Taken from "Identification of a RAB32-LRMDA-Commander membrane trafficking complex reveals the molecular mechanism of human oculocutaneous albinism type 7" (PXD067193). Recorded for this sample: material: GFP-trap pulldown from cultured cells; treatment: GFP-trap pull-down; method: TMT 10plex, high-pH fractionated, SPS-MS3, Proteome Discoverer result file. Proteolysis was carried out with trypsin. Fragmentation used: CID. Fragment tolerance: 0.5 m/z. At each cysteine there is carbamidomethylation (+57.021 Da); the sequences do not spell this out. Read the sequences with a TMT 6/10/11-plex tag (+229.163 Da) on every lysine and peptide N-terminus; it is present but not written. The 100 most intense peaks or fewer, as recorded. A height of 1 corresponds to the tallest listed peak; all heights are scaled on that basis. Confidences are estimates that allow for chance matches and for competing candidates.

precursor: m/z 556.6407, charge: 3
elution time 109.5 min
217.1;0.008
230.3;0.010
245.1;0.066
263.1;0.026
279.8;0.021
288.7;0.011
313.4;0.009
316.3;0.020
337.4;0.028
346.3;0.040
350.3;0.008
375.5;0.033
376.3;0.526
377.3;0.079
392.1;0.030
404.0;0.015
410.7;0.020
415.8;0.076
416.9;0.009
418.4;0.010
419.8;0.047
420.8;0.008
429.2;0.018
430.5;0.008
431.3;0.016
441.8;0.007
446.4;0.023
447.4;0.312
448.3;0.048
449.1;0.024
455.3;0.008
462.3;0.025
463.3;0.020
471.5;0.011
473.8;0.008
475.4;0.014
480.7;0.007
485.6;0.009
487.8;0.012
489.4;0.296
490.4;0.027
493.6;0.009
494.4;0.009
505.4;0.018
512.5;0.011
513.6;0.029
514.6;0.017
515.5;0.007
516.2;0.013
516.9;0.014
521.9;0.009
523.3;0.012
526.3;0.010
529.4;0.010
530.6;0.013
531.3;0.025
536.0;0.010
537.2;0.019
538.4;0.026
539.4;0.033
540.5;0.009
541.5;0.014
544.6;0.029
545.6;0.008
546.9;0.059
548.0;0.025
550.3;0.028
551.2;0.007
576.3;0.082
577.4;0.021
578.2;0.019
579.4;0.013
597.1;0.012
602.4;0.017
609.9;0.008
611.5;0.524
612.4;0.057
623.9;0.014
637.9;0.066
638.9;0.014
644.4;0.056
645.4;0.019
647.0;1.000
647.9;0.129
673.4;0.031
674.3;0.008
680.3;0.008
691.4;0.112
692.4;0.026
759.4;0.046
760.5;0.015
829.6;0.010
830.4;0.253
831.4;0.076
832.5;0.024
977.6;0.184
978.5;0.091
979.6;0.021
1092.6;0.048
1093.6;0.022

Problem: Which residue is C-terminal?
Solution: Residue: lysine (K).

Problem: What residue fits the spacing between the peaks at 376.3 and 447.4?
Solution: The spacing comes out at 71.1. That corresponds to alanine (A), residue mass 71.0.

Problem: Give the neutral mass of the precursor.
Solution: Subtract 1.00728 from the m/z and multiply the result by 3: 1666.900 Da.

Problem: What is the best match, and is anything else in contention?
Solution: LGMIDAFDEAK 0.99

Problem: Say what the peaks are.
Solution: 346.3 -> y4++; 376.3 -> y1; 377.3 -> y1 13C; 415.8 -> b6++; 419.8 -> y5++; 447.4 -> y2; 448.3 -> y2 13C; 489.4 -> b7++; 531.3 -> b3; 546.9 -> b8++; 576.3 -> y3; 577.4 -> y3 13C; 611.5 -> b9++; 637.9 -> b10-H2O++; 644.4 -> b4; 645.4 -> b4 13C; 647.0 -> b10++; 673.4 -> y4-H2O; 674.3 -> y4-H2O 13C; 691.4 -> y4; 692.4 -> y4 13C; 759.4 -> b5; 760.5 -> b5 13C; 830.4 -> b6; 831.4 -> b6 13C; 977.6 -> b7; 978.5 -> b7 13C; 1092.6 -> b8; 1093.6 -> b8 13C

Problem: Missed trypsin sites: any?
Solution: No, none.

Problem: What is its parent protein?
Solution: Serpin B8 (SERPINB8, P50452), residues 286 to 296.

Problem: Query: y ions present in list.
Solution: y1, y2, y3, y4 and y5.

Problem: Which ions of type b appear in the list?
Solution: b3, b4, b5, b6, b7, b8, b9 and b10.